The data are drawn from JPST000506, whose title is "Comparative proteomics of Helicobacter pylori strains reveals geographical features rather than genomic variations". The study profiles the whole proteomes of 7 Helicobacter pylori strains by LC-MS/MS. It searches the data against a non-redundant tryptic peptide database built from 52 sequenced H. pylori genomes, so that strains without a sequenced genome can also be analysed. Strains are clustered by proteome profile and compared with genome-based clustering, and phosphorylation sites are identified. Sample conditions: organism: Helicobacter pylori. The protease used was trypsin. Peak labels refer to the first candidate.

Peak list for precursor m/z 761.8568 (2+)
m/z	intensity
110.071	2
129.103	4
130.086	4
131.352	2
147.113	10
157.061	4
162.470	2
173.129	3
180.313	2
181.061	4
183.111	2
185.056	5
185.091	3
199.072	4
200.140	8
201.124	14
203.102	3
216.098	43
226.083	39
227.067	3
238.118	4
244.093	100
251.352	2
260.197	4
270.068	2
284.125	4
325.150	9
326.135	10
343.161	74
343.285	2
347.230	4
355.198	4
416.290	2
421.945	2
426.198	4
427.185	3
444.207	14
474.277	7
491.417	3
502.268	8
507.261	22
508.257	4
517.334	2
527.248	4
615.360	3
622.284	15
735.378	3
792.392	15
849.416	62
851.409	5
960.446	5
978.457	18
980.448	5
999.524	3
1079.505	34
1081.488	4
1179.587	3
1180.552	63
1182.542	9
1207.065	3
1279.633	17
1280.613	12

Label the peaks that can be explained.
y(1)-H2O (129.103); y(1)-NH3 (130.086); y(1) (147.113); VT-CO internal (173.129); VT-H2O internal (183.111); TT-H2O internal (185.091); VT internal (201.124); TT internal (203.102); a(2) (216.098); b(2)-H2O (226.083); b(2)-NH3 (227.067); b(2) (244.093); y(2) (260.197); b(3)-H2O (325.150); b(3)-NH3 (326.135); b(3) (343.161); y(3) (347.230); b(4)-H2O (426.198); b(4)-NH3 (427.185); b(4) (444.207); y(4) (507.261); b(5)-H2O (527.248); y(5) (622.284); y(6) (735.378); y(7) (792.392); y(8) (849.416); y(9)-H2O (960.446); y(9) (978.457); y(10) (1079.505); y(11) (1180.552)

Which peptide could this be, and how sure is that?
NEVTTEGGLDC(+57.02)SLK (very strong)

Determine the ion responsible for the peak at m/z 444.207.
The ion b(4) accounts for m/z 444.207: the first 4 residues (NEVT), charge 1+.

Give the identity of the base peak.
The ion b(2) accounts for m/z 244.093: the first 2 residues (NE), charge 1+.